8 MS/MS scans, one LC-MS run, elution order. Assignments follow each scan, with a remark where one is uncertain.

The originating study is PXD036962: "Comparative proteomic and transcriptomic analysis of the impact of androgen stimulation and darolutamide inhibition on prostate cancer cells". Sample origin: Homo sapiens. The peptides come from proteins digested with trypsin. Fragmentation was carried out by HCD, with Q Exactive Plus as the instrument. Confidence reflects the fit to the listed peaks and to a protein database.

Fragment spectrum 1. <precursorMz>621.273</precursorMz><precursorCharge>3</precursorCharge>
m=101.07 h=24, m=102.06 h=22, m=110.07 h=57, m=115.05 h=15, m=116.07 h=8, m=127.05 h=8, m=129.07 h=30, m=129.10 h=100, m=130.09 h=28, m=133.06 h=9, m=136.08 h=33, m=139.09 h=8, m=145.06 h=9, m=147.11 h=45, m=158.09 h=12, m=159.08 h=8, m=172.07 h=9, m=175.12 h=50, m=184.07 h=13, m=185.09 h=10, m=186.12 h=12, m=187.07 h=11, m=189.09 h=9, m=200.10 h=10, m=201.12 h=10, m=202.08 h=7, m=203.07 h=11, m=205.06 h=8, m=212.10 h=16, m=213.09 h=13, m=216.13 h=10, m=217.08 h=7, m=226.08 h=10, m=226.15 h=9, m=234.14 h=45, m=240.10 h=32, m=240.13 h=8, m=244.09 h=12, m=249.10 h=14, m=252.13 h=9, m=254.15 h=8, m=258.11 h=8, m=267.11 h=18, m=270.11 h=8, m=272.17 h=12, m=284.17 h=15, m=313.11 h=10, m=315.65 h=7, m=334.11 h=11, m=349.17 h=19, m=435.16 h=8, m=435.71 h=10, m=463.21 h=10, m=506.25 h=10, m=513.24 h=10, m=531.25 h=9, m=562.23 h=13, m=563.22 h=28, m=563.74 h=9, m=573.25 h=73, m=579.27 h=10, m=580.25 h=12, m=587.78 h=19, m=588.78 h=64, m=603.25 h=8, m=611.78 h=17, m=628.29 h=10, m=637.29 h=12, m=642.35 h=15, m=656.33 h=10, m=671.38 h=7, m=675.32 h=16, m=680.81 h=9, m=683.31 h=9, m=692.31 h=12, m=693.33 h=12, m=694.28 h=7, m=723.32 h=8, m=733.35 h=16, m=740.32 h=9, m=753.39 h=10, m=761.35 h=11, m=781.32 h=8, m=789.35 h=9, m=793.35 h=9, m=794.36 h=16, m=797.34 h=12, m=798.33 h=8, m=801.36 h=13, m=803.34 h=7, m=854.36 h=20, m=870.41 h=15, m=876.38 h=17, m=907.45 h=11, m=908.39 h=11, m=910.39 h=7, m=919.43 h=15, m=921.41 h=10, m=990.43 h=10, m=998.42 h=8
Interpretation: QHGEQLGGGGSGGGGYNN[+0.9840]SK (very strong, 98%)
Order taken from the database: Q1-Q5, G14-Y16
Peak labels: a1 = 101.07; imm. E = 102.06; imm. H = 110.07; y1-H2O = 129.10; y1-NH3 = 130.09; imm. Y = 136.08; y1 = 147.11; internal GGG = 172.07; internal GGS-H2O = 184.07; internal GGS = 202.08; y2-H2O = 216.13; y2 = 234.14; b2-NH3 = 249.10; y3 = 349.17; b4-NH3 = 435.16; y4 = 463.21; b5-H2O = 562.23; b5-NH3 = 563.22; b5 = 580.25; b6-H2O = 675.32; b6 = 693.33; y7 = 740.32; b8-H2O = 789.35; y8 = 797.34; y9 = 854.36; b10 = 921.41; b11-H2O = 990.43; y11 = 998.42

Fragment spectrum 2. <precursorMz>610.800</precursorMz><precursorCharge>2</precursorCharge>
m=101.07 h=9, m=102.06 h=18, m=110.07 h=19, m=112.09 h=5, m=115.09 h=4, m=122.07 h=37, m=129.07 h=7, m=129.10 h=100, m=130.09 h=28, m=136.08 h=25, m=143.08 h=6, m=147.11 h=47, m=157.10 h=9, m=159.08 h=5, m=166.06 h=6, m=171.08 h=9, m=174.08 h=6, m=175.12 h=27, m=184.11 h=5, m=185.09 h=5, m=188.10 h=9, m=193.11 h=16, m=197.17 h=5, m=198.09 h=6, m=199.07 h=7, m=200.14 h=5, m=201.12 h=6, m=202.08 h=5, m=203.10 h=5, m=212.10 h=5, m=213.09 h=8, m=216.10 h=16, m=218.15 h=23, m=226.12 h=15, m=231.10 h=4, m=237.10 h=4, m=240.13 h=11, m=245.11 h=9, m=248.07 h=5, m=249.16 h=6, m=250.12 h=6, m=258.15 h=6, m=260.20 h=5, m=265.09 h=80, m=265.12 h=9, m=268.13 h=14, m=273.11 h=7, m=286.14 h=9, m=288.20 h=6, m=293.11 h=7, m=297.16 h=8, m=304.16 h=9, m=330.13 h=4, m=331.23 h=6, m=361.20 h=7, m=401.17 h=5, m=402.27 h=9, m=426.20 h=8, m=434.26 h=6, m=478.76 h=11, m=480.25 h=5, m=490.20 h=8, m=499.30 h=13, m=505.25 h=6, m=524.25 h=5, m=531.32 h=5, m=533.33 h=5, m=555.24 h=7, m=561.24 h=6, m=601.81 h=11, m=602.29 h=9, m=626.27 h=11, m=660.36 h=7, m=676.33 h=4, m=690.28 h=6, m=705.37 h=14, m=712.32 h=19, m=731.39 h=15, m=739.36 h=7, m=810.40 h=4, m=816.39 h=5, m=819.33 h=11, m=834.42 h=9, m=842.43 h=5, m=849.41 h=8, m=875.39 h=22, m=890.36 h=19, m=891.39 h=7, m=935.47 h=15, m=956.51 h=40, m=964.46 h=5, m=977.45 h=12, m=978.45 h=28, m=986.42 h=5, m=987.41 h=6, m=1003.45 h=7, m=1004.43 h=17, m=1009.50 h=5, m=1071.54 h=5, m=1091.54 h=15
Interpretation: [+27.9949]-KETEGDVTSVK (moderate, 80%); else K[+27.9949]ETEGDVTSVK (very weak, 5%); else other (very weak, 15%)
Peak labels for the leading candidate: imm. E = 102.06; a1 = 129.10; y1-NH3 = 130.09; y1 = 147.11; b1 = 157.10; a2 = 258.15; b2-H2O = 268.13; b2 = 286.14; internal EGDV = 401.17; y4 = 434.26; y10-NH3++ = 524.25; y5 = 533.33; b5-H2O = 555.24; parent-NH3++ = 602.29; y7 = 705.37; y8 = 834.42; y9 = 935.47

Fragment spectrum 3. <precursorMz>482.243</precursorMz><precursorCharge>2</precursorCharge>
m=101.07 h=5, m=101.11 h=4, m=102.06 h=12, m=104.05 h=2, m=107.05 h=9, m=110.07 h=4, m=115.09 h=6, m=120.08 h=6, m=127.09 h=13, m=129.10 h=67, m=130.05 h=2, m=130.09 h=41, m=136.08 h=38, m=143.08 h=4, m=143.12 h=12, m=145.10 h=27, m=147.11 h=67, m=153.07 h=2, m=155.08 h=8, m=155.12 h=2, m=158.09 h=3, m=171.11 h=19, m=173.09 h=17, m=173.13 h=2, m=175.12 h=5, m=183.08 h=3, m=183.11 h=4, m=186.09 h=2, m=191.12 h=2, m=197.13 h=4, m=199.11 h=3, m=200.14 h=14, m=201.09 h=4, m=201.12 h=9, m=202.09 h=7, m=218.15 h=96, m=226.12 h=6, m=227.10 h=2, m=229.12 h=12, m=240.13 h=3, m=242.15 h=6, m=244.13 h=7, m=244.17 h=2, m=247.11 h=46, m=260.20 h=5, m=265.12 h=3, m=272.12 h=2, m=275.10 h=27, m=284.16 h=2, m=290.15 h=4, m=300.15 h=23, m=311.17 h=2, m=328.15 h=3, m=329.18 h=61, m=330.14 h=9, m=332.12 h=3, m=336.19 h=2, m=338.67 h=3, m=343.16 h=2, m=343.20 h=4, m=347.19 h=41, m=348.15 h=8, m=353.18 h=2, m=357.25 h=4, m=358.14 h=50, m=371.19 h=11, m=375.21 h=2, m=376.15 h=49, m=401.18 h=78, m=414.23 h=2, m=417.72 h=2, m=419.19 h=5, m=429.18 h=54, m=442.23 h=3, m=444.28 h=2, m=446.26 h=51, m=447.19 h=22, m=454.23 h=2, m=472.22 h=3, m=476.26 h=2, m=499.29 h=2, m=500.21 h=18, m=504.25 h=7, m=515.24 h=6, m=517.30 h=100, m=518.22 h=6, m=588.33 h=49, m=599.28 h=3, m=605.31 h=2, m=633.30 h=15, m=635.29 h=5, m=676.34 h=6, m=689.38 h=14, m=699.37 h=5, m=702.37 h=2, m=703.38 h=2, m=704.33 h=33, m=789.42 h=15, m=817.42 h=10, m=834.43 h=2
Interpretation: E[-18.0106]YTAAVEAK (weak, 55%); else EYT[-18.0106]AAVEAK (very weak, 20%); else other (very weak, 25%)
Peak labels for the leading candidate: imm. K = 101.11; imm. E = 102.06; internal AA-CO = 115.09; y1-H2O = 129.10; y1-NH3 = 130.09; imm. Y = 136.08; internal AA = 143.08; internal AV-CO = 143.12; internal TA-CO = 145.10; y1 = 147.11; internal TA-H2O = 155.08; internal AV = 171.11; internal TA = 173.09; internal EA-H2O = 183.08; y2-H2O = 200.14; internal EA = 201.09; y2-NH3 = 201.12; y2 = 218.15; internal TAA-H2O = 226.12; internal VE = 229.12; internal AAV = 242.15; internal TAA = 244.13; a2 = 247.11; internal YT = 265.12; b2 = 275.10; internal AVE = 300.15; y3-H2O = 329.18; y7-H2O++ = 336.19; internal TAAV = 343.20; y3 = 347.19; a3 = 348.15; b3-H2O = 358.14; internal AAVE = 371.19; b3 = 376.15; y8-H2O++ = 417.72; a4 = 419.19; b4-H2O = 429.18; y4 = 446.26; b4 = 447.19; y5-H2O = 499.29; b5-H2O = 500.21; y5 = 517.30; b5 = 518.22; y6 = 588.33; b6-H2O = 599.28; y7 = 689.38; y8-H2O = 834.43

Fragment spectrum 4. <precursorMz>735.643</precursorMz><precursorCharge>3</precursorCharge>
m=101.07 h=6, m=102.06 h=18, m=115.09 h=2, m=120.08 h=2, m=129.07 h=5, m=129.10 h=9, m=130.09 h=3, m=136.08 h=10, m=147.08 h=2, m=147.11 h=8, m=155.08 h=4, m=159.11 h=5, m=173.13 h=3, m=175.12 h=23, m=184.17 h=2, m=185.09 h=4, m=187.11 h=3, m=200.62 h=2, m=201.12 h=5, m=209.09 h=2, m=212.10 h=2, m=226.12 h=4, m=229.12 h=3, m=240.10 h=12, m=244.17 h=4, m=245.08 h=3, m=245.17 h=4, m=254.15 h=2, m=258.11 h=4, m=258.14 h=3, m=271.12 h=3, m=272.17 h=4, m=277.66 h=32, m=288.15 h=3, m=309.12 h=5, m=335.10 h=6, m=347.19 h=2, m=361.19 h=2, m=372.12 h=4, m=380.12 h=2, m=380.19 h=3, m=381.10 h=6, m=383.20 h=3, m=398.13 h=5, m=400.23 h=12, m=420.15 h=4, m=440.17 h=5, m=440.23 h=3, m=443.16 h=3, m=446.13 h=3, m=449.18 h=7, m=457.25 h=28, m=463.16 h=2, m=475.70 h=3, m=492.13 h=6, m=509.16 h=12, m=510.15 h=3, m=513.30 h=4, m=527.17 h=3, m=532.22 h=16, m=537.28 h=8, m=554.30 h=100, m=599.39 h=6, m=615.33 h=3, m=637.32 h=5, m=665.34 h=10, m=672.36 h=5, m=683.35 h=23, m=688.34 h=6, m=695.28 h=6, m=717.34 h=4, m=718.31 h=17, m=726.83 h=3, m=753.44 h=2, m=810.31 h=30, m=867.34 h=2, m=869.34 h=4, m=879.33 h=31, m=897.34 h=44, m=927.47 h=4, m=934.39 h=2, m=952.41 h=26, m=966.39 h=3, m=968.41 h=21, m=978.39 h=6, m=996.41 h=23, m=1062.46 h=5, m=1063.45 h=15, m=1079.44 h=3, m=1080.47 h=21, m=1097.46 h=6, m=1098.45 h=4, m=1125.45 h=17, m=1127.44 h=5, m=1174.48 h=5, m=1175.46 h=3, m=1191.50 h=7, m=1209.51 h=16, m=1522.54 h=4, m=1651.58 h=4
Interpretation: MREDYDSVEQD[-18.0106]GDEPGPQR (weak, 45%); else MREDYDSVEQDGD[-18.0106]EPGPQR (weak, 45%)
Peak labels for the leading candidate: imm. Q = 101.07; imm. E = 102.06; imm. Y = 136.08; internal PG = 155.08; internal SV-CO = 159.11; y1 = 175.12; internal SV = 187.11; y3++ = 200.62; internal VE-CO = 201.12; internal PQ = 226.12; internal VE = 229.12; internal EQ-H2O = 240.10; internal ED = 245.08; internal EQ = 258.11; b2-NH3 = 271.12; y5++ = 277.66; b2 = 288.15; internal PGPQ = 380.19; y3-NH3 = 383.20; internal QD[-18.0106]GD = 398.13; y3 = 400.23; b7-H2O++ = 440.17; y4-NH3 = 440.23; b7++ = 449.18; y4 = 457.25; b4 = 532.22; y5-NH3 = 537.28; y5 = 554.30; y6-H2O = 665.34; y6 = 683.35; b5 = 695.28; b6 = 810.31; a7 = 869.34; b7-H2O = 879.33; b7 = 897.34; y9 = 952.41; a8 = 968.41; b8-H2O = 978.39; b8 = 996.41; y10-H2O = 1062.46; y10-NH3 = 1063.45; y10 = 1080.47; a9 = 1097.46; b9 = 1125.45; y11-H2O = 1191.50; y11 = 1209.51

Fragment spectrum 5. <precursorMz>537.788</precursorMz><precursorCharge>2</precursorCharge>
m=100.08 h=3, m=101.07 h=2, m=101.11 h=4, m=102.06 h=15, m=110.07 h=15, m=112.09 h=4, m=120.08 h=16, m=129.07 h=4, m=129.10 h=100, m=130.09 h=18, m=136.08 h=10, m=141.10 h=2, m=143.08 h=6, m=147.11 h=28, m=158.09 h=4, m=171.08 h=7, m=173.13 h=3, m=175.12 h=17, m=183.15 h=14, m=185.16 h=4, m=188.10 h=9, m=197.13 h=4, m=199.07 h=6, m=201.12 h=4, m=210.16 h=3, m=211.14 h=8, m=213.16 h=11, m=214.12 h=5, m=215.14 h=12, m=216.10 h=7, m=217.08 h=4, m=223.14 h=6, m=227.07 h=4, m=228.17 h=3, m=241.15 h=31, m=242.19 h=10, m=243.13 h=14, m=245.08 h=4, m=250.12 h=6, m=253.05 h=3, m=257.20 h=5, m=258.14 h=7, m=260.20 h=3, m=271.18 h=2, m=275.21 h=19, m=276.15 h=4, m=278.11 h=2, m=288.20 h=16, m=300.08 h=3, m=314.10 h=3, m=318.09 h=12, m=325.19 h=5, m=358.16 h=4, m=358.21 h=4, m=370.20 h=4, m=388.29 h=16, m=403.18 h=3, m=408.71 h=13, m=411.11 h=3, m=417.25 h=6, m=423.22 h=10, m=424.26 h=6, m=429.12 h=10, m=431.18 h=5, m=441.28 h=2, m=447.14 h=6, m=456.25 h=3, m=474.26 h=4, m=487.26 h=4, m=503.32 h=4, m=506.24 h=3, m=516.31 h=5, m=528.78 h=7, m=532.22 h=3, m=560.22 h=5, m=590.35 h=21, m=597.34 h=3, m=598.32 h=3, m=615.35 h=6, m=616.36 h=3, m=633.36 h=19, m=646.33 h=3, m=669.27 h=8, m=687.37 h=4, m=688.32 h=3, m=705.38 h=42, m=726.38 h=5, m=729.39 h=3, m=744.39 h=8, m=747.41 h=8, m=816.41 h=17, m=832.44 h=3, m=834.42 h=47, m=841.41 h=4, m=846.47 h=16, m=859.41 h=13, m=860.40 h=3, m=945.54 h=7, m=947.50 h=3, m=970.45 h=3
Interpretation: [+27.9949]-VLEDSDLKK (strong, 85%); else other (very weak, 15%)
Order taken from the database: none
Peak labels: a1 = 100.08; imm. K = 101.11; imm. E = 102.06; y1-H2O = 129.10; y1-NH3 = 130.09; y1 = 147.11; a2 = 213.16; b2-H2O = 223.14; b2 = 241.15; y2-H2O = 257.20; y2 = 275.21; internal DSD-H2O = 300.08; internal DSD = 318.09; b3 = 370.20; y3 = 388.29; y7-H2O++ = 408.71; internal DSDL = 431.18; internal EDSD = 447.14; y8++ = 474.26; y4 = 503.32; parent-H2O++ = 528.78; y5 = 590.35; b6-H2O = 669.27; y6-H2O = 687.37; y6 = 705.38; y7-H2O = 816.41; y7 = 834.42; y8 = 947.50

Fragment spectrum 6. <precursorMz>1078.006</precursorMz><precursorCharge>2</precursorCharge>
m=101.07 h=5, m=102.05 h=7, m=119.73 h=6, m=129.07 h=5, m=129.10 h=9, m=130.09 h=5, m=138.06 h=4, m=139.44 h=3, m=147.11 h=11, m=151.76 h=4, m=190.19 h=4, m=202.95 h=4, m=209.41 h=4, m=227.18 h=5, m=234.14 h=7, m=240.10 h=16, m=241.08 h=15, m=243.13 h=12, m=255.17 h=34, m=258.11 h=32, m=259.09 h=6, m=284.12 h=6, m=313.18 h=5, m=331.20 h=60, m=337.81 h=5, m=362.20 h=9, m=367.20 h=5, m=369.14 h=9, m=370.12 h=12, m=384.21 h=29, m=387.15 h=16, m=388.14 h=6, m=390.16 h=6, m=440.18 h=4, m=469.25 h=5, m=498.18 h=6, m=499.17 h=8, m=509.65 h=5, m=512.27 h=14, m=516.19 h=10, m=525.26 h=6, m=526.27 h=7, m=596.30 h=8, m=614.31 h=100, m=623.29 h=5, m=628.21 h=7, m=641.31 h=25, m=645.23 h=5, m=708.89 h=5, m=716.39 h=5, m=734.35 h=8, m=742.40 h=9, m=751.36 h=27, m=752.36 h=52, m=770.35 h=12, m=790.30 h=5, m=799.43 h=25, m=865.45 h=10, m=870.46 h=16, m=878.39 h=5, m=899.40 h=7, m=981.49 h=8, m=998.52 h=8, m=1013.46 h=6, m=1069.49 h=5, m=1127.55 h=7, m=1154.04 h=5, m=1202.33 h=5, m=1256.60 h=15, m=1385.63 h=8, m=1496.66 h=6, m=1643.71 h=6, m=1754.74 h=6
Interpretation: [+27.9949]-ILEQEEEEEQAGKPGEPSK (strong, 90%)
Order taken from the database: I1-L2, P14-E16
Peak labels: imm. Q = 101.07; imm. E = 102.05; internal AG = 129.07; y1-H2O = 129.10; y1-NH3 = 130.09; y1 = 147.11; a2 = 227.18; y2 = 234.14; internal EQ-H2O = 240.10; internal EE-H2O = 241.08; internal LE = 243.13; b2 = 255.17; internal EQ = 258.11; internal EE = 259.09; internal PGE = 284.12; y3-H2O = 313.18; y3 = 331.20; internal EQE-H2O = 369.14; b3 = 384.21; internal EQE = 387.15; b4 = 512.27; internal EQEE = 516.19; y6-H2O = 596.30; y6 = 614.31; b5-H2O = 623.29; b5 = 641.31; y7 = 742.40; b6 = 770.35; y8 = 799.43; y9 = 870.46; b7 = 899.40; y10-NH3 = 981.49; y10 = 998.52; parent-NH3++ = 1069.49; y11 = 1127.55; y12 = 1256.60; y13 = 1385.63; y15 = 1643.71; y16-NH3 = 1754.74

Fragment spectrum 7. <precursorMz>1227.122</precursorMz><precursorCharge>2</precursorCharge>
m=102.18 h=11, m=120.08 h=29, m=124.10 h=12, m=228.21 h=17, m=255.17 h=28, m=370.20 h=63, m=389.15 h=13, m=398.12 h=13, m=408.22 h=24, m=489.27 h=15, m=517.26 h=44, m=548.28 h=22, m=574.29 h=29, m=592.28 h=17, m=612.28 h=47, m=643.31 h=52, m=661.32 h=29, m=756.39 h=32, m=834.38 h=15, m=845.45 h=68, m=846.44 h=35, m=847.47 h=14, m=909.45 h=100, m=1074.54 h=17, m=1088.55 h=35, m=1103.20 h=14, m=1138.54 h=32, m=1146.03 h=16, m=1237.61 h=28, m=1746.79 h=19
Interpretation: [+27.9949]-LLDFGSLSNLQVTQPTVGM[+15.9949]NFK (strong, 90%)
Order taken from the database: L1-L2, L7-L10, T13-Q14, P15-V17, G18-M19, N20-K22
Peak labels: imm. F = 120.08; b2 = 255.17; b3 = 370.20; y3 = 408.22; a4 = 489.27; b4 = 517.26; y5-CH4SO = 548.28; b5 = 574.29; y5 = 612.28; b6-H2O = 643.31; b6 = 661.32; b7-H2O = 756.39; y8-CH4SO = 845.45; y8 = 909.45; b10 = 1088.55; y10 = 1138.54; y11 = 1237.61

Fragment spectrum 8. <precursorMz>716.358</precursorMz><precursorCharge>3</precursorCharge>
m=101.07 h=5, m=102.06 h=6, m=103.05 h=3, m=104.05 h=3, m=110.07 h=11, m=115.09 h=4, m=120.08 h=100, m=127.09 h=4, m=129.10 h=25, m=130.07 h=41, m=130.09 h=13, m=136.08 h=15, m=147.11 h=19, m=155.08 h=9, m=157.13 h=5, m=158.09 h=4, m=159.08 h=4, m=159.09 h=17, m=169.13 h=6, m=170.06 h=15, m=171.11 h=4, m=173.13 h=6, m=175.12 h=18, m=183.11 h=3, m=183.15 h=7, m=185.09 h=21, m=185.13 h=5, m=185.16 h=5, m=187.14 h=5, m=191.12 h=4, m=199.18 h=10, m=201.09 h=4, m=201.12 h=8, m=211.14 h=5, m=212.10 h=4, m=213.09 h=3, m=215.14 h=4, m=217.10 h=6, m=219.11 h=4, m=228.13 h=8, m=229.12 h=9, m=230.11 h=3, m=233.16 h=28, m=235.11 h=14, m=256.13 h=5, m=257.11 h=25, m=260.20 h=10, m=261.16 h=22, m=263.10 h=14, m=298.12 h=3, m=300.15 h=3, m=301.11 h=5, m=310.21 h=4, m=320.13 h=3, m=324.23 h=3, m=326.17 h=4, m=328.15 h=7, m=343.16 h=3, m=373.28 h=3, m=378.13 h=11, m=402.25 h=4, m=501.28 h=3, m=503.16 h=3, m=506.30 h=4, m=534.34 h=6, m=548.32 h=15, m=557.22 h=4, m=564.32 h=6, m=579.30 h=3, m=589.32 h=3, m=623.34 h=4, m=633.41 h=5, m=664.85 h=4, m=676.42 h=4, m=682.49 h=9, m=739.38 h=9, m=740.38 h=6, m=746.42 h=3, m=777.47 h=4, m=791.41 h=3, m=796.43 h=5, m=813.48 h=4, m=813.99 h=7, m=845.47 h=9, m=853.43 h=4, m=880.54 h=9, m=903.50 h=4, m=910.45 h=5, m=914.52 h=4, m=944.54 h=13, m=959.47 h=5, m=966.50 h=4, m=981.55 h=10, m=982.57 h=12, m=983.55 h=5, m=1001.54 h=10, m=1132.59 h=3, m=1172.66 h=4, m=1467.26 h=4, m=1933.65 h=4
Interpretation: [+27.9949]-DLANDIMTLMSHTKPYIR (moderate, 80%); else other (very weak, 20%)
Peak labels: imm. M = 104.05; imm. H = 110.07; imm. Y = 136.08; y1-NH3 = 158.09; y1 = 175.12; a2 = 229.12; b2 = 257.11; a3 = 300.15; internal AND = 301.11; b3 = 328.15; internal NDI = 343.16; y8++ = 501.28; y4 = 548.32; b5 = 557.22; y10++ = 623.34; y11-H2O++ = 664.85; y5 = 676.42; y12++ = 739.38; y6 = 777.47; y14++ = 853.43; y15++ = 910.45; y7 = 914.52; y8-H2O = 983.55; y8 = 1001.54; y9 = 1132.59